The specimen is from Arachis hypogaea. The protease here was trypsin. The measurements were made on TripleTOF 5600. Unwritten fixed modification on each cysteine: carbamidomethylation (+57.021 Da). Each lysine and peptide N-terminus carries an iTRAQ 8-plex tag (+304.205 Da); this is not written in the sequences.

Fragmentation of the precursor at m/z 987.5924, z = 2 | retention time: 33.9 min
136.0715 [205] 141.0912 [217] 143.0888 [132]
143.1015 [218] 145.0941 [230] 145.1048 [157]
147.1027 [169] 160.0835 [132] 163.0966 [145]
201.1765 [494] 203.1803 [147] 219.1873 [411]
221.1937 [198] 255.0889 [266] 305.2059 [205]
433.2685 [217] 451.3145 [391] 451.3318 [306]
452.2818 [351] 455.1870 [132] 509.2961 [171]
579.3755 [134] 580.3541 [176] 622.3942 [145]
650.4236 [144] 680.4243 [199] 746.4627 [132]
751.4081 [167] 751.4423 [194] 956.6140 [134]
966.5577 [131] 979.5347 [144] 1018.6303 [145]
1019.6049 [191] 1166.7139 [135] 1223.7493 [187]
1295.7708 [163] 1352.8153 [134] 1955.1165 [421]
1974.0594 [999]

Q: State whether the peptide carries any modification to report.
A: No, there is none to report.

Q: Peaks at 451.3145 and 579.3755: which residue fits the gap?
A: That is a gap of 128.0610, so it matches glutamine (Q) (residue mass 128.0586).

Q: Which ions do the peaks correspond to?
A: 451.3145: y(1)+ +K, 579.3755: y(2)+ +Q, 680.4243: y(3)+ +T, 1166.7139: y(7)+, 1223.7493: y(8)+ +G, 452.2818: b(1)+ +F, 509.2961: b(2)+ +G, 622.3942: b(3)+ +I, 751.4423: b(4)+ +E

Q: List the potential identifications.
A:
#1 FGIEGPIYLTQK (99%)